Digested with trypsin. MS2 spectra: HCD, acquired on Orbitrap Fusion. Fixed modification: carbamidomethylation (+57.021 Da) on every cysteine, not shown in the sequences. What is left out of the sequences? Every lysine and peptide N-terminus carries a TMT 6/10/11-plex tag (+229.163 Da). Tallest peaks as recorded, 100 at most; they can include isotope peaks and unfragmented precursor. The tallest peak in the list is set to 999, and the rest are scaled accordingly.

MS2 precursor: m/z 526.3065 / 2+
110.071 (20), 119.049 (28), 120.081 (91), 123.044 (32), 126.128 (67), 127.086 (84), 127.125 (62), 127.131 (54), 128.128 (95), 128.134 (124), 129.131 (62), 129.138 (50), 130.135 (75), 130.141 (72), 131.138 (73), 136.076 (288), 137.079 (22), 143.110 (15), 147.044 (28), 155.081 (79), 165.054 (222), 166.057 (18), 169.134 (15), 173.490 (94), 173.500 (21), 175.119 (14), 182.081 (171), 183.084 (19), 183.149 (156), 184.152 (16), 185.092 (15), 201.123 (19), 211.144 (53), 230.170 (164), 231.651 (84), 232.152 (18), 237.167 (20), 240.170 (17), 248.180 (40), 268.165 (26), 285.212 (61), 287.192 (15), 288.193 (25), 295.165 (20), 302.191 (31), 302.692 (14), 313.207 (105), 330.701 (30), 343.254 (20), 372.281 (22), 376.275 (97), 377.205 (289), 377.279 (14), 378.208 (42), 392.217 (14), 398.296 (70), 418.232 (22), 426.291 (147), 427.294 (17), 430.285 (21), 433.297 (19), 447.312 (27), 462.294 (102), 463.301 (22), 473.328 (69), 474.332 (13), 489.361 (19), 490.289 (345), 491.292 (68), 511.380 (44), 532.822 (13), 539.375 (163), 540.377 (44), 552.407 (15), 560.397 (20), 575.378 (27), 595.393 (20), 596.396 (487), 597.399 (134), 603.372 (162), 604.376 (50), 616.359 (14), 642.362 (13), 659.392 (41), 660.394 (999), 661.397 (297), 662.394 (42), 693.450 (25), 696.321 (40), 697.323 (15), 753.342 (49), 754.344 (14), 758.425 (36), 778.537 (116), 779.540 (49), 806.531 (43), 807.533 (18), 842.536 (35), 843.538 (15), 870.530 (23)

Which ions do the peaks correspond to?
reporter ion at 126.13; int GP-CO at 127.09; reporter ion at 127.13; reporter ion at 127.13; reporter ion at 128.13; reporter ion at 128.13; reporter ion at 129.13; reporter ion at 129.14; reporter ion at 130.14; reporter ion at 130.14; reporter ion at 131.14; imm. Y at 136.08; imm. Y iso1 at 137.08; int GP at 155.08; y1 at 182.08; y1 iso1 at 183.08; int PL-CO at 183.15; int PL-CO iso1 at 184.15; int PL at 211.14; tag ion at 230.17; int LGP at 268.17; y2 at 295.17; b1 at 377.21; b1 iso1 at 378.21; y3 at 392.22; b2-CH4SO at 426.29; b2-CH4SO iso1 at 427.29; a2 at 462.29; a2 iso1 at 463.30; b2 at 490.29; b2 iso1 at 491.29; b3-CH4SO at 539.38; b3-CH4SO iso1 at 540.38; a3 at 575.38; b4-CH4SO at 596.40; b4-CH4SO iso1 at 597.40; b3 at 603.37; b3 iso1 at 604.38; b4 at 660.39; b4 iso1 at 661.40; b5-CH4SO at 693.45; b6-CH4SO at 806.53; b6-CH4SO iso1 at 807.53; a6 at 842.54; a6 iso1 at 843.54; b6 at 870.53

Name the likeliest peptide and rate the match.
1. M[Oxidation]ILGPLY, probability 0.99

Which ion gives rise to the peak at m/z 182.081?
m/z 182.081 represents y1, namely the last residue (Y), charge 1+.

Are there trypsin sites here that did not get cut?
No missed cleavages.